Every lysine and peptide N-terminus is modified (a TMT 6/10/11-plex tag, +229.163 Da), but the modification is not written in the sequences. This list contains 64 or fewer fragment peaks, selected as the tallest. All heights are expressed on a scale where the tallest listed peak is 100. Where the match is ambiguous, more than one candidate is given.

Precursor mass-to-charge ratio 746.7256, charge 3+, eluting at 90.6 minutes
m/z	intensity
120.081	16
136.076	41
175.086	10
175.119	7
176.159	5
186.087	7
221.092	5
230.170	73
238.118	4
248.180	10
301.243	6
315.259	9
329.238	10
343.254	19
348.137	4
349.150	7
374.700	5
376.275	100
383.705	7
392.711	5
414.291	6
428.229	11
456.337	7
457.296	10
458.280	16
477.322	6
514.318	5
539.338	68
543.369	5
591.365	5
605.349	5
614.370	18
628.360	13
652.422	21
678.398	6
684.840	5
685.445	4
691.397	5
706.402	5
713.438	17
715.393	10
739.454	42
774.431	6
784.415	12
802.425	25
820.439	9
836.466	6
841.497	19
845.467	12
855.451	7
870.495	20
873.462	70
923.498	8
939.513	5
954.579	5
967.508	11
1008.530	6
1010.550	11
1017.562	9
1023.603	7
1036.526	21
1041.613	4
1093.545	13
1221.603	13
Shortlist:
  VQGNSSAYGQFMSLYK (confident, 99%)
Modifications: only the fixed ones
Calculated mass: 2237.1556 Da
Bonds covered: 15 of 15
From protein: UBX domain-containing protein 4 (anon-WO0172774.24, Q9Y114)
Protein positions: 59-74
Observed mass: 2237.155 Da
Residues whose order the peaks leave open: none
Peak labels: imm F at 120.081, imm Y at 136.076, internal QG at 186.087, internal YG at 221.092, intact tag at 230.170, a1 at 301.243, b1 at 329.238, internal YGQ at 349.150, y1 at 376.275, b2 at 457.296, b3 at 514.318, y2 at 539.338, b4 at 628.360, y3 at 652.422, b5 at 715.393, y4 at 739.454, a6 at 774.431, b6-H2O at 784.415, b6 at 802.425, a7 at 845.467, b7-H2O at 855.451, y5 at 870.495, b7 at 873.462, a8 at 1008.530, y6 at 1017.562, b8 at 1036.526, b9 at 1093.545, b10 at 1221.603

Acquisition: Derived from Drosophila melanogaster. Sample conditions: run type: fraction series; strain: w1118; material: thorax (skeletal muscle), male; mixed conditions: age 1 week and 8 weeks; fraction: 6. The proteins had been digested by trypsin. MS/MS on Orbitrap Fusion, fragmentation by HCD.